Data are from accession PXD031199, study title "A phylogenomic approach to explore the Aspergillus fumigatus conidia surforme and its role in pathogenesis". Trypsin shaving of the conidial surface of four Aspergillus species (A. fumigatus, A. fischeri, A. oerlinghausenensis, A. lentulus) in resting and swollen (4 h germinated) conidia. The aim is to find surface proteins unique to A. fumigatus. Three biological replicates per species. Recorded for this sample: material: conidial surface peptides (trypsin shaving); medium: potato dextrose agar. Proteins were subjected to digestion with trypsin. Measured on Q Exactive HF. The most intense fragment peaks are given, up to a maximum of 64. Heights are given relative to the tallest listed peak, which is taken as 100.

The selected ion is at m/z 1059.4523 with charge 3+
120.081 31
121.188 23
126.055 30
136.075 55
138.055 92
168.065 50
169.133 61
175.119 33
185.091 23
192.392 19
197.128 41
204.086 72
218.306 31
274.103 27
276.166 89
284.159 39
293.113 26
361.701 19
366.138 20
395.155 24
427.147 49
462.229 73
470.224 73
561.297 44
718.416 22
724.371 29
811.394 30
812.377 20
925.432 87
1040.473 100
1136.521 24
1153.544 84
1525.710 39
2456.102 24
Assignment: EAEDMYEAENDASPVSADVIDNSYVGETR
Match probability: 90%
Runners-up: -
Formula: C131H198N34O56S; Error: -1.9 ppm; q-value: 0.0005; From protein: Histone chaperone domain-containing protein (AFUA_2G14330, Q4X087); Neutral mass: 3175.335 Da; Order not fixed by the main ion series: E1-V15, S16-V19, G26-E27
Annotation:
  1040.473 y9
  276.166 y2
  925.432 y8
  1153.544 y10
  470.224 internal PVSAD
  462.229 y4
  169.133 internal PV-CO
  136.075 imm Y
  427.147 b4-H2O
  561.297 y5
  197.128 internal PV
  284.159 internal SPV
  1525.710 y14
  175.119 y1
  811.394 y7
  724.371 y6
  274.103 internal DAS
  293.113 internal YE
  1136.521 y10-NH3
  185.091 internal SP